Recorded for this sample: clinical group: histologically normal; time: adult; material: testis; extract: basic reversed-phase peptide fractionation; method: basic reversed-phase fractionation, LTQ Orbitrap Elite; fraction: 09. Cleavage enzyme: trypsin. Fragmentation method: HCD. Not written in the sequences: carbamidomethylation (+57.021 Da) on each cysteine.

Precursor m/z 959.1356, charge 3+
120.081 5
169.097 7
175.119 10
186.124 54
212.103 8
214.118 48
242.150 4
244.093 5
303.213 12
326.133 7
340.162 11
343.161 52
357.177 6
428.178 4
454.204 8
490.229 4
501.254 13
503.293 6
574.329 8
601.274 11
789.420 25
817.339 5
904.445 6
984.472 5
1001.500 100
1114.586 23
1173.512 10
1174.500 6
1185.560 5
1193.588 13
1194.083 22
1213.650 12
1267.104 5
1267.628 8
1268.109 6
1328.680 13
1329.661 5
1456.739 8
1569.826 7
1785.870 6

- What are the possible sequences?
  NVEFPNQNFSELQDVIPDSQAAEKR
Probability correct: 0.99
Lower-ranked matches: nothing close

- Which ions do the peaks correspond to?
  imm. F at 120.08 | y1 at 175.12 | a2 at 186.12 | int. PN at 212.10 | b2 at 214.12 | int. LQ at 242.15 | int. QD at 244.09 | y2 at 303.21 | b3-NH3 at 326.13 | int. PNQ at 340.16 | b3 at 343.16 | int. LQD at 357.18 | int. PDSQ at 428.18 | int. PNQN at 454.20 | b4 at 490.23 | y9^2 at 501.25 | y4 at 503.29 | y5 at 574.33 | int. PNQNF at 601.27 | y7 at 789.42 | y8 at 904.45 | y9-NH3 at 984.47 | y9 at 1001.50 | y10 at 1114.59 | y21^2 at 1193.59 | y21^2+i at 1194.08 | y11 at 1213.65 | y12 at 1328.68 | y13 at 1456.74 | y14 at 1569.83

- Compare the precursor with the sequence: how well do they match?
  Calc. m/z 959.1334, error +2.3 ppm.

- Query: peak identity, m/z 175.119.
  The peak at m/z 175.119 belongs to y1, i.e. the last residue (R), charge 1+.